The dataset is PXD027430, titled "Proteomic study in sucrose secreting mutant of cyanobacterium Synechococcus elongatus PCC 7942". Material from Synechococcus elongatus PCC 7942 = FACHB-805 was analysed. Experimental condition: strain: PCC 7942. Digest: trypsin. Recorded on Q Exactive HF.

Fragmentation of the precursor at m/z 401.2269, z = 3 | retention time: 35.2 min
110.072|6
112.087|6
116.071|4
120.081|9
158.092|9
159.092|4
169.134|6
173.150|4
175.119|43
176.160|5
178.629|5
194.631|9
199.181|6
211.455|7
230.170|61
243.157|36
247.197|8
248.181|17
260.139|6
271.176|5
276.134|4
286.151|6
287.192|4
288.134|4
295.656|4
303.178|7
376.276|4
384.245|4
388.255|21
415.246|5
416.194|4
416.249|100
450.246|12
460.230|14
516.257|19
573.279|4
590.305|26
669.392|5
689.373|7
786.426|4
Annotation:
ion	m/z
y1	175.119
y7	786.426
b1	416.249
y1-NH3	158.092
y2-NH3	271.176
a1	388.255
R-NH3 immonium	112.087
W immonium	159.092
intact tag	230.170
Ranking:
1. (+229.16)-WQQGQGLR, 85%
2. something else, 15%
Mods: a TMT 6/10/11-plex tag on the N-terminus | Calculated mass: 1200.6566 Da | Backbone bonds with an ion: 2 of 7 | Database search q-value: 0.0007 | From protein: Uncharacterized protein (Synpcc7942_1776, Q31MB3) | Location: 39-46 | Organism: Synechococcus elongatus | Order not shown by the fragments: Q2-L7